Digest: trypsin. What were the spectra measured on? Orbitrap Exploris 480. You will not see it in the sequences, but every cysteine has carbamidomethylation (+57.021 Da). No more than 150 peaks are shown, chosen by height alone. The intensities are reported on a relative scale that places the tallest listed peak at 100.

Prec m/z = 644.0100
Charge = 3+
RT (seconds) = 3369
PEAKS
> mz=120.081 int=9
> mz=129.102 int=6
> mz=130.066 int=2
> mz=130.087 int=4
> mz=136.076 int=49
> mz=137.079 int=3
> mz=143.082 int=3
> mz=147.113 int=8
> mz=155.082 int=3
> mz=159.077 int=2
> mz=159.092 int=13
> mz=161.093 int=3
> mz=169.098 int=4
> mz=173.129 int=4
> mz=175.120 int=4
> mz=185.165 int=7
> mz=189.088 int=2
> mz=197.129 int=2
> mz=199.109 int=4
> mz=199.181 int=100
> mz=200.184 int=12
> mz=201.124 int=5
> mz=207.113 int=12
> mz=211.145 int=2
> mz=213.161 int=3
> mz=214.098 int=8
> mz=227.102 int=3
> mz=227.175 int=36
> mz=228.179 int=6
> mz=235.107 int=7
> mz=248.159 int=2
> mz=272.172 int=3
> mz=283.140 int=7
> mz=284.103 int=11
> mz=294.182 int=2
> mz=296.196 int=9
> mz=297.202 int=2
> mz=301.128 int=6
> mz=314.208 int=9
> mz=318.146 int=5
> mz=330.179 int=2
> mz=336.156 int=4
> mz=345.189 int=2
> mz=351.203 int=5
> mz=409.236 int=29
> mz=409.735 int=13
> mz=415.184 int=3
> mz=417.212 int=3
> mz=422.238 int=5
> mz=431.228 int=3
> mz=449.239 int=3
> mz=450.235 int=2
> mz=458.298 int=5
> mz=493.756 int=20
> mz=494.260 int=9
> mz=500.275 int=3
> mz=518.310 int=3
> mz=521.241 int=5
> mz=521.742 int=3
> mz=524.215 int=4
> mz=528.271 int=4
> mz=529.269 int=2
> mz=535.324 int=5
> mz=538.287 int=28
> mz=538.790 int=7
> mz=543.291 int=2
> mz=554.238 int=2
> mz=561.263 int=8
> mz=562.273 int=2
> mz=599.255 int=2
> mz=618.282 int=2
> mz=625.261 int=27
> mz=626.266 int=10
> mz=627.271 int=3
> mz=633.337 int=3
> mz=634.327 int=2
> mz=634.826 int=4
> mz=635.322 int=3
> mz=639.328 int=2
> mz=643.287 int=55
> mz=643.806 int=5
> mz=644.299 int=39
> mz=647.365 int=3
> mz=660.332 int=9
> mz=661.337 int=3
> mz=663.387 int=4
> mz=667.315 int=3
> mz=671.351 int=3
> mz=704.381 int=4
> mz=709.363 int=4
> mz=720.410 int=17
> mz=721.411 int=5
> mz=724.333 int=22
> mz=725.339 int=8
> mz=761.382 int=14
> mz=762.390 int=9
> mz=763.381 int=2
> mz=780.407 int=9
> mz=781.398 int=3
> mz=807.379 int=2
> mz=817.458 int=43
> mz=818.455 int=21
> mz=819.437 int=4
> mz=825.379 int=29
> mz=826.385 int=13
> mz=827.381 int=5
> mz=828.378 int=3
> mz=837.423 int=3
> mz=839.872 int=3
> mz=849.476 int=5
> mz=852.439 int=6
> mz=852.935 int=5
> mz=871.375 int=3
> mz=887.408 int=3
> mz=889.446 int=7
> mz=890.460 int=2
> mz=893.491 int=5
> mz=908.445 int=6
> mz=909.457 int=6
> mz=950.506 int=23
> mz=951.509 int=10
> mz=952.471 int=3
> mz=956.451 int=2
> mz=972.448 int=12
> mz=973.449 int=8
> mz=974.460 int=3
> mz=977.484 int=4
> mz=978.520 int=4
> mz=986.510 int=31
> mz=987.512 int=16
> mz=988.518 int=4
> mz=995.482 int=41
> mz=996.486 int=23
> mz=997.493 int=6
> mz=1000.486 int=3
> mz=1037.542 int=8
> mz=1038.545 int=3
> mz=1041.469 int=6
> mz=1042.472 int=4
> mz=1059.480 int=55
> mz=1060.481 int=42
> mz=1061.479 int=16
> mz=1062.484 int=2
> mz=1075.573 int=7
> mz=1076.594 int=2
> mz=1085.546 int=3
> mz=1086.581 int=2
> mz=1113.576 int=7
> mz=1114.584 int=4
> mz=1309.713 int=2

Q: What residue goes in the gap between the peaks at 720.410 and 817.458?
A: The separation is 97.048, consistent with proline (P) at residue mass 97.053.

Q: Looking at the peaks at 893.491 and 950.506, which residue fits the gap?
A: The separation is 57.015, consistent with glycine (G) at residue mass 57.021.

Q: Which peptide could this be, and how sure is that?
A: LLNGSHSAIGYPGQLAGFK (confidence 0.99)

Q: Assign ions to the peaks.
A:
147.113  y1
294.182  y2
351.203  y3
422.238  y4
535.324  y5
663.387  y6
720.410  y7
817.458  y8
409.236  y8++
1037.542  y10
852.439  y17++
227.175  b2
709.363  b7
780.407  b8
893.491  b9
950.506  b10
1113.576  b11
634.327  b13++
129.102  y1-H2O
130.087  y1-NH3
763.381  b8-NH3
781.398  b16-H2O++
199.181  a2
155.082  int(PG)
159.077  int(SA)
283.140  int(PGQ)
318.146  int(GYP)
431.228  int(IGYP)
120.081  imm(F)
136.076  imm(Y)
137.079  imm(Y) M+1
200.184  a2 M+1
228.179  b2 M+1
409.735  y8++ M+1
721.411  y7 M+1
818.455  y8 M+1
852.935  y17++ M+1
951.509  b10 M+1
1038.545  y10 M+1
1114.584  b11 M+1
Likely also present: LISFTVTDSM[Oxidation]R [z=2] - y1 175.120, b3 314.208, y4 524.215, y5 625.261, y6 724.333, y7 825.379, y8 972.448, y9 1059.480